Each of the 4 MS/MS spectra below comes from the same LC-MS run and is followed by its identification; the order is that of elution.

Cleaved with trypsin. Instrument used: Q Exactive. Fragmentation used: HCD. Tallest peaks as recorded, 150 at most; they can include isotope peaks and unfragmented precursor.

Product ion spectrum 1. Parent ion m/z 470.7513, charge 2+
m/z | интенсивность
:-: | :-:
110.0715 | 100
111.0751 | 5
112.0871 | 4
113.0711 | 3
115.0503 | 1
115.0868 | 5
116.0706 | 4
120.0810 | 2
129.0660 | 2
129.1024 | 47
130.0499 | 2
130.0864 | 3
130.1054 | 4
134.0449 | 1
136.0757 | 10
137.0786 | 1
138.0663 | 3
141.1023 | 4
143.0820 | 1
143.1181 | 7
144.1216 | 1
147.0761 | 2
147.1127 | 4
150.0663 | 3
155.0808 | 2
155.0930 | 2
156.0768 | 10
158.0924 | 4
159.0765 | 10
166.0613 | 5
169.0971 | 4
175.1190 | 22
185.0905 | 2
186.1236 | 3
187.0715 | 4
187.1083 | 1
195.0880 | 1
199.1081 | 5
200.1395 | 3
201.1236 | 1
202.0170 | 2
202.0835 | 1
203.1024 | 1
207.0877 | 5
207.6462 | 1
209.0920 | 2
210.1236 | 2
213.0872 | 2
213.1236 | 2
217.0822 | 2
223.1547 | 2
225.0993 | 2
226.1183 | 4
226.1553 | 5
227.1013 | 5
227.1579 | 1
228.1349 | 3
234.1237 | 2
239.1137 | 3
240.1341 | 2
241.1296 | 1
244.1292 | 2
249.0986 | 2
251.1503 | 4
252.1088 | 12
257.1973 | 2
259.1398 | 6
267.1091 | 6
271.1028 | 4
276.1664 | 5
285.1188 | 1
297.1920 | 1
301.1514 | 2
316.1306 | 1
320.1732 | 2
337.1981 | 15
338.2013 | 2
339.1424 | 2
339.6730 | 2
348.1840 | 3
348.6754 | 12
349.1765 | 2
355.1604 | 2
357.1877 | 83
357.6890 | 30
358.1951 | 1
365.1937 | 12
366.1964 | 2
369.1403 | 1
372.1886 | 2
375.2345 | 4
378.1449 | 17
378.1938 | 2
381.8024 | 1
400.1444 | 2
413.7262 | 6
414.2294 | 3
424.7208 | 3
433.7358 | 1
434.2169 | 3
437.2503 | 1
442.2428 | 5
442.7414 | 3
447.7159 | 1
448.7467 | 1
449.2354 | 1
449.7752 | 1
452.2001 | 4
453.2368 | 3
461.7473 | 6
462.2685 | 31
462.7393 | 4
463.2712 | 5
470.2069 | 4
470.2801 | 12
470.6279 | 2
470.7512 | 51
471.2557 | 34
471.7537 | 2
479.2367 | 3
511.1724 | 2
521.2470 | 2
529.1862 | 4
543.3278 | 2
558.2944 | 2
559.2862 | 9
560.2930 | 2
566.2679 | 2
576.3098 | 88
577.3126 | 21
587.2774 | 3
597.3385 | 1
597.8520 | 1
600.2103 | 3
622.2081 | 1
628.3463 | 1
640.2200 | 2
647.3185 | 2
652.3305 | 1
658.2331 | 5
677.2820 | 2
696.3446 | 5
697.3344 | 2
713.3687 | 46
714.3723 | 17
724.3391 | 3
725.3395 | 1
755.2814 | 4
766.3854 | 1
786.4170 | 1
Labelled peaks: 110.0715 = imm. H, 111.0751 = imm. H isotope, 112.0871 = imm. R-NH3, 115.0503 = b2, 158.0924 = y1-NH3, 169.0971 = internal SV-H2O, 175.1190 = y1, 187.1083 = internal SV, 200.1395 = a3, 201.1236 = internal VT, 202.0835 = internal NS, 210.1236 = b3-H2O, 223.1547 = internal IH-CO, 228.1349 = b3, 251.1503 = internal IH, 252.1088 = internal HN, 259.1398 = y2-NH3, 276.1664 = y2, 301.1514 = internal NSV, 337.1981 = a4, 338.2013 = a4 isotope, 339.1424 = internal HNS, 348.1840 = y6-H2O 2+, 348.6754 = y6-NH3 2+, 349.1765 = y6-NH3 2+ isotope, 357.1877 = y6 2+, 357.6890 = y6 2+ isotope, 365.1937 = b4, 366.1964 = b4 isotope, 375.2345 = y3, 413.7262 = y7 2+, 414.2294 = y7 2+ isotope, 442.2428 = y8 2+, 442.7414 = y8 2+ isotope, 461.7473 = parent-H2O 2+, 462.2685 = y4, 463.2712 = y4 isotope, 470.7512 = parent 2+, 471.2557 = parent 2+ isotope, 471.7537 = parent 2+ 2nd isotope, 479.2367 = b5, 558.2944 = y5-H2O, 559.2862 = y5-NH3, 560.2930 = y5-NH3 isotope, 566.2679 = b6, 576.3098 = y5, 577.3126 = y5 isotope, 696.3446 = y6-NH3, 713.3687 = y6, 714.3723 = y6 isotope, 766.3854 = b8
ID: GGIHNSVTR, probability 99%
Precursor mass error: -0.6 ppm; Residues the ladder does not order: none

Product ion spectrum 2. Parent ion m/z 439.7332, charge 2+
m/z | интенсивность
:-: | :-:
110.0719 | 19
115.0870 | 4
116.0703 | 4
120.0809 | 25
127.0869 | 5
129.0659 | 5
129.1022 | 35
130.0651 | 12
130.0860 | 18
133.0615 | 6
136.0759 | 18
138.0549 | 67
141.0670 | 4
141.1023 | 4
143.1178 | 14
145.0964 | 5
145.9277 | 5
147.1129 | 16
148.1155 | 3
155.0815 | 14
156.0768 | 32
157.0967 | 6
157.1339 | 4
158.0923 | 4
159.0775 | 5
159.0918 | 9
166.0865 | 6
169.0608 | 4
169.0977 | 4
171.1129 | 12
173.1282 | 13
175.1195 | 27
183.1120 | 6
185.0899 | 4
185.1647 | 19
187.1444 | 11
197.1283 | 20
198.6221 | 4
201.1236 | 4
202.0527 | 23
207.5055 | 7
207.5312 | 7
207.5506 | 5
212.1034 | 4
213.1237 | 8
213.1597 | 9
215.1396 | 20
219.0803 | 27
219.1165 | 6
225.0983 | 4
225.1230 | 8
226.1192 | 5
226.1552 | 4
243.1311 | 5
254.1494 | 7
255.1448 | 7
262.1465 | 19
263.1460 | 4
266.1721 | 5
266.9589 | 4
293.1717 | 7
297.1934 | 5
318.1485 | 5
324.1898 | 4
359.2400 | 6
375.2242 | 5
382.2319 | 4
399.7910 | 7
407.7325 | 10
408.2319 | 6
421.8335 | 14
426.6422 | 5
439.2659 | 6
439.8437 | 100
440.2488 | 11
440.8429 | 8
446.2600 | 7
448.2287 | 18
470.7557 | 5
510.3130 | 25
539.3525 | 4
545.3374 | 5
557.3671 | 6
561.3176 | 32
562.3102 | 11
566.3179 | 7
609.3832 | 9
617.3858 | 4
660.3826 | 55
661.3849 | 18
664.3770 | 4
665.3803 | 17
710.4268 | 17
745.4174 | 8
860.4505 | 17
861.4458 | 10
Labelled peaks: 155.0815 = b2-CH4SO, 158.0923 = y1-NH3, 159.0918 = imm. W, 175.1195 = y1, 219.0803 = b2, 254.1494 = b3-CH4SO, 262.1465 = y2, 318.1485 = b3, 407.7325 = parent-CH4SO 2+, 408.2319 = parent-CH4SO 2+ isotope, 448.2287 = y3, 561.3176 = y4, 660.3826 = y5, 661.3849 = y5 isotope
ID: AM[+15.9949]VLWSR, probability 98%
Precursor mass error: +4.4 ppm; Residues the ladder does not order: A1-M2

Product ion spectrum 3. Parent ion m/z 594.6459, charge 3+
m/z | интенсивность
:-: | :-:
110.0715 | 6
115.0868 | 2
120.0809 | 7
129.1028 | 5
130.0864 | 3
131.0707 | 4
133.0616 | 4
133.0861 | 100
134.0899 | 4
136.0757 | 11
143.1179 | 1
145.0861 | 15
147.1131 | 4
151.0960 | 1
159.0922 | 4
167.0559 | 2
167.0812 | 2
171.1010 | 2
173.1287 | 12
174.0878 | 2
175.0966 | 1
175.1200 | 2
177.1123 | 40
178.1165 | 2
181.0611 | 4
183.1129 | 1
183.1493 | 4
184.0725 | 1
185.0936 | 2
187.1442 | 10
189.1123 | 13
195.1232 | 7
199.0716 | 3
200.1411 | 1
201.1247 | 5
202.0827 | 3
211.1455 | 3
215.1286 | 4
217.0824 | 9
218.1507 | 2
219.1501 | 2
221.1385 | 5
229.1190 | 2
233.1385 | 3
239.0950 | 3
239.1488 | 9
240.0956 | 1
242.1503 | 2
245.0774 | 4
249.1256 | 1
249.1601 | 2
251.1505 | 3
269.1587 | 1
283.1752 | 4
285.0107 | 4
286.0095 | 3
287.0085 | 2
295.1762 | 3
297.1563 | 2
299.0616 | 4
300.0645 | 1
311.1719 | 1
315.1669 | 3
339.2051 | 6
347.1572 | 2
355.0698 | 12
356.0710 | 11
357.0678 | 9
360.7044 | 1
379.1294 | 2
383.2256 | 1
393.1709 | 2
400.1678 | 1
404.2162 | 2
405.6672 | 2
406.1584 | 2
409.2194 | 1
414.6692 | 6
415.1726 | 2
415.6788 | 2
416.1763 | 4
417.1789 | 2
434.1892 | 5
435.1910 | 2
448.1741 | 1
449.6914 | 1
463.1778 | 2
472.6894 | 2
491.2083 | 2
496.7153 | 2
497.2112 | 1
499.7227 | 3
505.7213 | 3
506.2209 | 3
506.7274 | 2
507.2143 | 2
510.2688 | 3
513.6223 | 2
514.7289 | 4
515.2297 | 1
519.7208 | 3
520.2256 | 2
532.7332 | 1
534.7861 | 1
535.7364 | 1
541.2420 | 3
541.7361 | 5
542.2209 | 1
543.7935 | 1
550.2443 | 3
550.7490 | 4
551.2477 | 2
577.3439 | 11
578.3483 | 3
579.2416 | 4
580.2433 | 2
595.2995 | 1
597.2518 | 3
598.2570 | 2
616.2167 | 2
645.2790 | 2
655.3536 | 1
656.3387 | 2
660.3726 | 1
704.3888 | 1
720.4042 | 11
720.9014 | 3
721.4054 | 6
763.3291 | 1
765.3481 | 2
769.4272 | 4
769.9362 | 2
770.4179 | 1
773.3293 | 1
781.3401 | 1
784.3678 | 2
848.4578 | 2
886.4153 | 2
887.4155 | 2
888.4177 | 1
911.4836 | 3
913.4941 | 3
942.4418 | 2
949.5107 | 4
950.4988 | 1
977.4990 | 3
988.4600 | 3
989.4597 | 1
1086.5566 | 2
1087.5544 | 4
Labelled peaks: 110.0715 = imm. H, 120.0809 = imm. F, 175.1200 = y1, 217.0824 = a2, 245.0774 = b2, 360.7044 = y6 2+, 409.2194 = y3, 510.2688 = y4, 534.7861 = y9-H2O 2+, 543.7935 = y9 2+, 655.3536 = y11-H2O 2+, 720.4042 = y6, 721.4054 = y6 isotope, 769.4272 = y13 2+, 848.4578 = y7, 949.5107 = y8, 1086.5566 = y9
ID: DEPLQLHTQPLTSFR, probability 90%
Precursor mass error: +2.8 ppm; Residues the ladder does not order: D1-E2, P3-L6, P10-L11, S13-F14

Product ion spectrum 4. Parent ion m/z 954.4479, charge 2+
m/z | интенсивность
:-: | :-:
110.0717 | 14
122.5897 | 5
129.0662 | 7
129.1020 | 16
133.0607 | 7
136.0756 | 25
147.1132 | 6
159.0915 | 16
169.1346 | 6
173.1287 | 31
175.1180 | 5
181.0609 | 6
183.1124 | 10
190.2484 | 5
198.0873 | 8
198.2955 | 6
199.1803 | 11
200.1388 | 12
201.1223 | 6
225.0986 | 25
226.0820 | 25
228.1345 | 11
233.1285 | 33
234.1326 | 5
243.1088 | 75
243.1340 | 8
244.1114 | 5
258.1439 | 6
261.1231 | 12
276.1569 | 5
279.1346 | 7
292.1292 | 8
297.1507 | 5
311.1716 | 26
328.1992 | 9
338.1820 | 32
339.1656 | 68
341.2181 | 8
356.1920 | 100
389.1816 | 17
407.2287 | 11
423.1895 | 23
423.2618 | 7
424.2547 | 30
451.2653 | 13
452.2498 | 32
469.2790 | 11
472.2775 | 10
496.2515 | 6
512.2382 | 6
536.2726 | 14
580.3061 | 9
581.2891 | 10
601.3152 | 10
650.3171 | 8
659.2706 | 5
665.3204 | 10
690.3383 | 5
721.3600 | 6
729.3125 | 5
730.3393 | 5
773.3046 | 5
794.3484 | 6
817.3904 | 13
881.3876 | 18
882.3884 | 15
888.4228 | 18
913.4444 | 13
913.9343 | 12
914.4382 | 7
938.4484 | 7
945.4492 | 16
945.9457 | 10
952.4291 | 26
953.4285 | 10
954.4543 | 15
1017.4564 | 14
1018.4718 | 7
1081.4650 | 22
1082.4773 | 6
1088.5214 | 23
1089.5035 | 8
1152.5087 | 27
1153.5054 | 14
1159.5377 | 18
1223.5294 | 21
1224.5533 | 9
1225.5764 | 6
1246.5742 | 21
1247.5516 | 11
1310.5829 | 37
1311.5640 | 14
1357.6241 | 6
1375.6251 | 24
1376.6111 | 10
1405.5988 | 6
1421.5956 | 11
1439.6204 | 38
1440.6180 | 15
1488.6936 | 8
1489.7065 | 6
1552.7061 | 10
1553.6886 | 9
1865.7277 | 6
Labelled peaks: 129.1020 = y1-H2O, 147.1132 = y1, 200.1388 = internal NL-CO, 225.0986 = b2-H2O, 226.0820 = b2-NH3, 228.1345 = internal NL, 243.1088 = b2, 243.1340 = internal IE, 244.1114 = b2 isotope, 258.1439 = y2-H2O, 276.1569 = y2, 328.1992 = a3, 338.1820 = b3-H2O, 339.1656 = b3-NH3, 341.2181 = internal NLI, 356.1920 = b3, 423.1895 = y3, 451.2653 = b4-H2O, 452.2498 = b4-NH3, 469.2790 = b4, 472.2775 = y4-CH4SO, 536.2726 = y4, 580.3061 = b5-H2O, 581.2891 = b5-NH3, 601.3152 = y5-CH4SO, 665.3204 = y5, 794.3484 = y6, 817.3904 = y7-CH4SO, 881.3876 = y7, 882.3884 = y7 isotope, 938.4484 = b9-H2O, 945.4492 = parent-H2O 2+, 945.9457 = parent-H2O 2+ isotope, 952.4291 = y8, 953.4285 = y8 isotope, 954.4543 = parent 2+, 1081.4650 = y9, 1082.4773 = y9 isotope, 1152.5087 = y10, 1153.5054 = y10 isotope, 1223.5294 = y11, 1225.5764 = b12-H2O, 1246.5742 = y12-CH4SO, 1310.5829 = y12, 1375.6251 = y13-CH4SO, 1421.5956 = y13-H2O, 1439.6204 = y13, 1440.6180 = y13 isotope, 1552.7061 = y14
ID: QNLIESAAEASEELM[+15.9949]EK, probability 99%
Precursor mass error: -0.9 ppm; Residues the ladder does not order: Q1-N2